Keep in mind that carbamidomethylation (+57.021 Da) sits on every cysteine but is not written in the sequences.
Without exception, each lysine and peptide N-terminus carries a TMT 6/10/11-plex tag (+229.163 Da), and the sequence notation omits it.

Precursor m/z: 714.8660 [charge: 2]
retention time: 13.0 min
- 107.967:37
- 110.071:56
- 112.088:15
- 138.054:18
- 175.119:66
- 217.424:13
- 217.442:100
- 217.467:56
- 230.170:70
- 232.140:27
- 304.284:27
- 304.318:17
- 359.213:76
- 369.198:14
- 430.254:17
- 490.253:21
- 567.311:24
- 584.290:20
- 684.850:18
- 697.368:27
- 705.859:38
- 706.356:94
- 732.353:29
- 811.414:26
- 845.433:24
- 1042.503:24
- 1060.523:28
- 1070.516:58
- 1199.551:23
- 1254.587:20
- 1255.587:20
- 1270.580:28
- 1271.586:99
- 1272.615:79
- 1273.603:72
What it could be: {"EMQNLSQHGR": "99%"}
Mods: only the fixed ones | Molecular formula: C55[13C]4H98N19[15N]O19S | Precursor mass error: +2.2 ppm | Backbone bonds with an ion: 8 of 9 | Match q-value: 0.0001 | Protein match: Secretory carrier-associated membrane protein 1 (Scamp1, P56603) | Protein positions: 107-116 | Species: Rattus norvegicus | Order not fixed by the main ion series: S6-Q7
Ions assigned:
- 107.967:37 unassigned
- 110.071:56 H immonium
- 112.088:15 R-NH3 immonium
- 138.054:18 unassigned
- 175.119:66 y1
- 217.424:13 unassigned
- 217.442:100 unassigned
- 217.467:56 unassigned
- 230.170:70 tag ion
- 232.140:27 y2
- 304.284:27 unassigned
- 304.318:17 unassigned
- 359.213:76 b1
- 369.198:14 y3
- 430.254:17 unassigned
- 490.253:21 b2
- 567.311:24 unassigned
- 584.290:20 y5
- 684.850:18 unassigned
- 697.368:27 y6
- 705.859:38 prec-H2O(2+)
- 706.356:94 prec-NH3(2+)
- 732.353:29 b4
- 811.414:26 y7
- 845.433:24 b5
- 1042.503:24 b7-H2O
- 1060.523:28 b7
- 1070.516:58 y9
- 1199.551:23 unassigned
- 1254.587:20 b9
- 1255.587:20 b9 isotope
- 1270.580:28 unassigned
- 1271.586:99 unassigned
- 1272.615:79 unassigned
- 1273.603:72 unassigned

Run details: Organism of origin: Rattus norvegicus. Sample details: material: adenohypophysis; multiplexed conditions: negative control and GnRH (gonadorelin) treated. Proteins were cut into peptides with trypsin. Precursors were fragmented using HCD; instrument: Q Exactive HF.